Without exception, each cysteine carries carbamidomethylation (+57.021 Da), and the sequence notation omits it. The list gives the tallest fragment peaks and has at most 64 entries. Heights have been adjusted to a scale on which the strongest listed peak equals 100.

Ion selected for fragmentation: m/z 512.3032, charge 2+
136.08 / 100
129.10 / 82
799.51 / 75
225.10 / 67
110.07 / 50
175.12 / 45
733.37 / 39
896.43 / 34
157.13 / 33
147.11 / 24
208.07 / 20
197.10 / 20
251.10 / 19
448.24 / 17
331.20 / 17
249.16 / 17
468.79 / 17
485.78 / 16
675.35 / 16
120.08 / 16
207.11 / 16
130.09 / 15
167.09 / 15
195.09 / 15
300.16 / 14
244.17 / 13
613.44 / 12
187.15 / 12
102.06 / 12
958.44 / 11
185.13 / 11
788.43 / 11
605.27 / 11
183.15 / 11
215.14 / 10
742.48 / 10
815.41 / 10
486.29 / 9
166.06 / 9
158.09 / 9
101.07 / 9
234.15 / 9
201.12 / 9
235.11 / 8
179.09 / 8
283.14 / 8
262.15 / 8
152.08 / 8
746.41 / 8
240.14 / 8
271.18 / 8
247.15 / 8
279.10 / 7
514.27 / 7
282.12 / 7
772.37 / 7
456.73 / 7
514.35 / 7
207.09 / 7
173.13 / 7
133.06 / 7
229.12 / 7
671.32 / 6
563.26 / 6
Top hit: SHGEIIVLR, probability 99%
Chemical formula: C45H78N14O13
Bond coverage: 5 of 8
Source protein: Transcriptional regulator (SWI6, A0A1D8PED2)
Location: 81-89
Measured neutral mass: 1022.592 Da
Residues whose order the peaks leave open: I5-L8
Explained peaks: 102.06 E immonium; 110.07 H immonium; 158.09 y1-NH3; 175.12 y1; 197.10 a2; 207.09 b2-H2O; 225.10 b2; 271.18 y2-NH3; 282.12 b3; 300.16 internal GEI; 468.79 y8²⁺; 613.44 y5; 742.48 y6; 799.51 y7

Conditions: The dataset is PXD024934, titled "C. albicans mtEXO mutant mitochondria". Source organism: Candida albicans. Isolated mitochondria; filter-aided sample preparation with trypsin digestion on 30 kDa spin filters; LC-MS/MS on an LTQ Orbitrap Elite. The sample: material: isolated mitochondria; extract: FASP trypsin digest. The protein sample was treated with trypsin for digestion. Spectra from LTQ Orbitrap Elite, fragmentation method HCD.